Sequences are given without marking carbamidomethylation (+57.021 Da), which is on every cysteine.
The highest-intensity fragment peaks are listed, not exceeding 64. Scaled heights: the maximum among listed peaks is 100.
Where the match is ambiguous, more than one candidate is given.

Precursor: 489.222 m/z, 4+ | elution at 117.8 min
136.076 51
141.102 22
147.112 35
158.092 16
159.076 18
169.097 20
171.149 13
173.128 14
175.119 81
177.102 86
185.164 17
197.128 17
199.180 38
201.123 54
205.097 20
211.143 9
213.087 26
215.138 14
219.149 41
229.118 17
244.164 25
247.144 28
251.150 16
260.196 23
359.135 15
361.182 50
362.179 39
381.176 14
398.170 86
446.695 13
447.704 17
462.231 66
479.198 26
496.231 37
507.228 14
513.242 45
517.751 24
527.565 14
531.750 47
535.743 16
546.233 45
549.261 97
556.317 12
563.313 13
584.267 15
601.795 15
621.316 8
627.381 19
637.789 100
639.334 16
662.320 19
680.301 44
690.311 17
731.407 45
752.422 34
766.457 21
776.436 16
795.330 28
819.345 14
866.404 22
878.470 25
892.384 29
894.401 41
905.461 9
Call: GFIGPGIDVPAPDMSTGER, carrying a calcium ion in place of two protons (+37.947 Da) at an undetermined site
Confidence: very likely, 90%
Species: Mus musculus
Fragment annotation:
136.076 51 unassigned
141.102 22 unassigned
147.112 35 unassigned
158.092 16 y1-NH3
159.076 18 unassigned
169.097 20 unassigned
171.149 13 unassigned
173.128 14 unassigned
175.119 81 y1
177.102 86 a2
185.164 17 unassigned
197.128 17 unassigned
199.180 38 unassigned
201.123 54 unassigned
205.097 20 b2
211.143 9 unassigned
213.087 26 unassigned
215.138 14 unassigned
219.149 41 unassigned
229.118 17 unassigned
244.164 25 unassigned
247.144 28 unassigned
251.150 16 unassigned
260.196 23 unassigned
359.135 15 unassigned
361.182 50 y3
362.179 39 unassigned
381.176 14 internal PAPD
398.170 86 y7²⁺
446.695 13 y8²⁺
447.704 17 unassigned
462.231 66 y4
479.198 26 unassigned
496.231 37 unassigned
507.228 14 unassigned
513.242 45 unassigned
517.751 24 unassigned
527.565 14 unassigned
531.750 47 unassigned
535.743 16 unassigned
546.233 45 unassigned
549.261 97 y5
556.317 12 unassigned
563.313 13 unassigned
584.267 15 unassigned
601.795 15 unassigned
621.316 8 unassigned
627.381 19 unassigned
637.789 100 unassigned
639.334 16 unassigned
662.320 19 unassigned
680.301 44 y6
690.311 17 unassigned
731.407 45 unassigned
752.422 34 unassigned
766.457 21 unassigned
776.436 16 unassigned
795.330 28 b8
819.345 14 unassigned
866.404 22 a9
878.470 25 unassigned
892.384 29 y8
894.401 41 b9
905.461 9 unassigned

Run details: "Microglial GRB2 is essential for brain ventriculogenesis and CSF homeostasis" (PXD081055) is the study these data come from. The sample originates from Mus musculus. Recorded for this sample: material: whole brain; genotype: wild type (Grb2 fl/fl control). Peptides were produced with trypsin as the protease. Peptides were fragmented with HCD and the spectra were recorded on Q Exactive Plus.